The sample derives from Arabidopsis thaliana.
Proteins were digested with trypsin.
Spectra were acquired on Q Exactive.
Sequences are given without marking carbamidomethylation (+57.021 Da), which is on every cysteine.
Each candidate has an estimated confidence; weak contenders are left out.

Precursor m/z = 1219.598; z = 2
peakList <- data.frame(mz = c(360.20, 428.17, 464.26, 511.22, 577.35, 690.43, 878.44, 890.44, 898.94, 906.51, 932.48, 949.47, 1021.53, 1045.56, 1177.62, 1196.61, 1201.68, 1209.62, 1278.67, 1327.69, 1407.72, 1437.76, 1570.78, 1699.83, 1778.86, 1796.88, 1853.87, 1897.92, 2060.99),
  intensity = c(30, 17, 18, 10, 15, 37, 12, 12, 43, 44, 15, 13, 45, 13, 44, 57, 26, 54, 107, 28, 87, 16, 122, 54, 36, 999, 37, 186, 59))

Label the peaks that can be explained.
y15 (1796.88), y16 (1897.92), y13 (1570.78), y11 (1278.67), y12 (1407.72), y17 (2060.99), y14 (1699.83), y9 (1021.53), y10 (1177.62), y8 (906.51), y15^2 (898.94), y6 (690.43), y15-18 (1778.86), b3-18 (360.20), y4 (464.26), y5 (577.35), y16^2 (949.47), y15-17^2 (890.44)

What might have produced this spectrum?
- LTYYTPEYETK(fo)DTDILAAFR, probability 0.90